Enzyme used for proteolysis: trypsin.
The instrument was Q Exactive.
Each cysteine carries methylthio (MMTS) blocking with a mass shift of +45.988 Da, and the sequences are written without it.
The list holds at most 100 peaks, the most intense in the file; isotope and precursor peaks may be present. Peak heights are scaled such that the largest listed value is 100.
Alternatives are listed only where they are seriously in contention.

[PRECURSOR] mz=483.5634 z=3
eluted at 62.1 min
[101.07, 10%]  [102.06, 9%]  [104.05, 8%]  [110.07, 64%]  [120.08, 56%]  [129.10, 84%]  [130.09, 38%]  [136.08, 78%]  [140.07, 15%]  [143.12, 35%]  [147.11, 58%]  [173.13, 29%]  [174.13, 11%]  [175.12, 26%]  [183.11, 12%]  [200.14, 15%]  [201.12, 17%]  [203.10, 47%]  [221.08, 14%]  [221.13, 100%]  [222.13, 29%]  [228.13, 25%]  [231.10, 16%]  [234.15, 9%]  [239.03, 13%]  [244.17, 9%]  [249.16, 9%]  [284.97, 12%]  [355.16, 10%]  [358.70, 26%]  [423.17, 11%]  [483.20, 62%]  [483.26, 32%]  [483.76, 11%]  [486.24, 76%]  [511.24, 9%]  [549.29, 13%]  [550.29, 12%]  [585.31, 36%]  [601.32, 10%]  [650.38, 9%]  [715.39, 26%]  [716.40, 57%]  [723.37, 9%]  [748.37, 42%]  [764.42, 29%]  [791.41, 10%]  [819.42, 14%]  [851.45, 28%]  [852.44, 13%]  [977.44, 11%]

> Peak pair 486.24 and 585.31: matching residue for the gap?
The distance between the peaks is 99.07, which fits the residue mass of valine (V), 99.07.

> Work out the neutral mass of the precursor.
It is 1447.668 Da, since (m/z − 1.00728) × 3 gives that value.

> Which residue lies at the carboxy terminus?
R, arginine.

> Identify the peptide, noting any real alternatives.
1. TEAGLDNYVSSHR [very high, 99%]

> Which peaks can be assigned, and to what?
imm(Y) at 136.08, y(4) at 486.24, imm(H) at 110.07, a(2) at 203.10, y(6) at 748.37, y(5) at 585.31, y(1) at 175.12, b(2) at 231.10, y(8) at 977.44, imm(E) at 102.06